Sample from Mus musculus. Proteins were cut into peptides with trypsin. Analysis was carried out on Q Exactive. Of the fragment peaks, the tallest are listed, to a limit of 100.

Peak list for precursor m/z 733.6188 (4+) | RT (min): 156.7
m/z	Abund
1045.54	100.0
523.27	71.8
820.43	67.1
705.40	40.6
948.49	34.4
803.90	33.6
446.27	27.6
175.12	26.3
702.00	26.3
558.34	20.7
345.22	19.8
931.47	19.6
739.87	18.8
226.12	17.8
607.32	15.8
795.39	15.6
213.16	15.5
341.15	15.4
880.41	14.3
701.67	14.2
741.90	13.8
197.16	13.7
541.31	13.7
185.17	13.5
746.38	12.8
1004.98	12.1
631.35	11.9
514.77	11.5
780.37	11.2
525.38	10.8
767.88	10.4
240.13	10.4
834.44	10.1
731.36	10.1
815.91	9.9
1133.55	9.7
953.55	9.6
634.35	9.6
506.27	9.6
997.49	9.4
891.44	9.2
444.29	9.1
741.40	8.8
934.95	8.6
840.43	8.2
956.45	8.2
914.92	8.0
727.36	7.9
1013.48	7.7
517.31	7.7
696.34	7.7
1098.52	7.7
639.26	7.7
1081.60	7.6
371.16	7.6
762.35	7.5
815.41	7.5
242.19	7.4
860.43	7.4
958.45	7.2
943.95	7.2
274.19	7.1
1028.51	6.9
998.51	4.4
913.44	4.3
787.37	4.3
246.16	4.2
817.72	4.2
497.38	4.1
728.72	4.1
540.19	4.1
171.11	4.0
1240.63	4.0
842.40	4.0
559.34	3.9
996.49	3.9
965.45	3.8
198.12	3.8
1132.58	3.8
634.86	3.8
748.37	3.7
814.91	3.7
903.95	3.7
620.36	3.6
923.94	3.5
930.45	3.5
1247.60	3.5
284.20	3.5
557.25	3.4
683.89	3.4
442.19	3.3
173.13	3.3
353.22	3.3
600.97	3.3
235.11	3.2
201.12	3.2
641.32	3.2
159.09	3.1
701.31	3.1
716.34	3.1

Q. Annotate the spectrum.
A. Imm-W = 159.09, int IG = 171.11, y1+ = 175.12, int PQ-CO = 198.12, int PQ = 226.12, int FS = 235.11, b2+ = 242.19, y2+ = 274.19, int IIG = 284.20, int PQD = 341.15, y3+ = 345.22, y4+ = 444.29, a5+ = 497.38, y9-NH3++ = 514.77, y9++ = 523.27, b5+ = 525.38, b10++ = 541.31, y5+ = 558.34, b11++ = 634.35, b12++ = 683.89, y6+ = 705.40, b13++ = 741.40, b13++ isotope = 741.90, b14++ = 814.91, y7+ = 820.43, b16-H2O++ = 891.44, y8-NH3+ = 931.47, b17-H2O++ = 934.95, b17++ = 943.95, y8+ = 948.49, b9+ = 953.55, y9-NH3+ = 1028.51, y9+ = 1045.54, b10+ = 1081.60, y10+ = 1132.58

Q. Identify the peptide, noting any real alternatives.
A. KIIGIFSGHQWVDM(ox)NGSPQDFNVAVR [0.99]

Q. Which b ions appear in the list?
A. b2, b5, b9, b10, b11, b12, b13, b14 and b17.

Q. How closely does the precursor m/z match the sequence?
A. From the calculated m/z, 733.6197, an error of -1.2 ppm follows.

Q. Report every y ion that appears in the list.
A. y1, y2, y3, y4, y5, y6, y7, y8, y9 and y10.